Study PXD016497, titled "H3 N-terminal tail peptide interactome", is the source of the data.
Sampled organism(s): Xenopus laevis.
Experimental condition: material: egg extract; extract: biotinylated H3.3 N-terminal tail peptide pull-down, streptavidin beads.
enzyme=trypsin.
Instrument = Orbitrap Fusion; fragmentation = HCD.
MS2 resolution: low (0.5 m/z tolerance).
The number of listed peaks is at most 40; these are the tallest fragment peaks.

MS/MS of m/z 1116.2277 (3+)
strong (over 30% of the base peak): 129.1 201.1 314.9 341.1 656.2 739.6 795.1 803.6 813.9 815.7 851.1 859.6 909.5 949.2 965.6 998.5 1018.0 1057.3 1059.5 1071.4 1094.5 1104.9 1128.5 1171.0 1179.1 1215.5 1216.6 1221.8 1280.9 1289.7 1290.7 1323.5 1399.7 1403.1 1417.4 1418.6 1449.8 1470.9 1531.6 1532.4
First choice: WQNNLLPSRQFGYIVLTTSAGIMDHEEAR
Confidence: 90%
Theoretical neutral mass: 3345.6564 Da; Error: +1.4 ppm; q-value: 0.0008; Measured neutral mass: 3345.661 Da; Order taken from the database: W1-Q2, P7-I14, V15-L16, G21-R29
Peaks accounted for: b2 = 314.9 | b5 = 656.2 | y15++ = 815.7 | b14++ = 859.6 | b16++ = 965.6 | y9 = 1057.3 | y10 = 1128.5 | y11 = 1215.5 | y11 M+1 = 1216.6 | y23++ = 1289.7 | y25++ = 1403.1 | y13 = 1417.4